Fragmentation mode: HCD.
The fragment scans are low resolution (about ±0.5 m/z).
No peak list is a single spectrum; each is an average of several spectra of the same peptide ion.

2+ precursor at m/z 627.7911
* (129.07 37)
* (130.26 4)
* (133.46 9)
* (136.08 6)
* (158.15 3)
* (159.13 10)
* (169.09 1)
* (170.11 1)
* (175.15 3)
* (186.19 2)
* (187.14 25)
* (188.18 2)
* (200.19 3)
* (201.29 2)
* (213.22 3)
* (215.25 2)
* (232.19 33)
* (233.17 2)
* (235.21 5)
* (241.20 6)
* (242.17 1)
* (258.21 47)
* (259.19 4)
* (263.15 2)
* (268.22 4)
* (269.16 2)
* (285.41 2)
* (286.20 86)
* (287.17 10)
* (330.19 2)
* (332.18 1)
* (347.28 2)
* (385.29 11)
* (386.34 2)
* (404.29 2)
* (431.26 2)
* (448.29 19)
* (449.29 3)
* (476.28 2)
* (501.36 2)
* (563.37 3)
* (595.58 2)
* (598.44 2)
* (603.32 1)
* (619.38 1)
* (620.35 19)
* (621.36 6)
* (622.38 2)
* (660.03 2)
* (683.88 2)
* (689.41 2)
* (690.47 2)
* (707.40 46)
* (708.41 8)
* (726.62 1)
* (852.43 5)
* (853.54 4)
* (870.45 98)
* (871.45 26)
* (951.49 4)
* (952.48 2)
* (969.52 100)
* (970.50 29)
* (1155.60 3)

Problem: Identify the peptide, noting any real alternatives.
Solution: VWVYSGDTDGR
Probability correct: 0.99
Competing matches: n/a

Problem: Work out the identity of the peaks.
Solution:
136.08  imm(Y)
158.15  y1-NH3
159.13  imm(W)
175.15  y1
215.25  y2-NH3
232.19  y2
258.21  a2
268.22  b2-H2O
286.20  b2
347.28  y3
385.29  b3
386.34  b3 isotope
448.29  y4
449.29  y4 isotope
476.28  y9-H2O++
563.37  y5
620.35  y6
621.36  y6 isotope
689.41  y7-H2O
707.40  y7
708.41  y7 isotope
852.43  y8-H2O
870.45  y8
871.45  y8 isotope
951.49  y9-H2O
969.52  y9
970.50  y9 isotope
1155.60  y10

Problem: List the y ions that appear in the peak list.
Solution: y1, y2, y3, y4, y5, y6, y7, y8, y9 and y10.

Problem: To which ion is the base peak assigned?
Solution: The peak at m/z 969.52 is the ion y9, which here means the last 9 residues (VYSGDTDGR), charge 1+.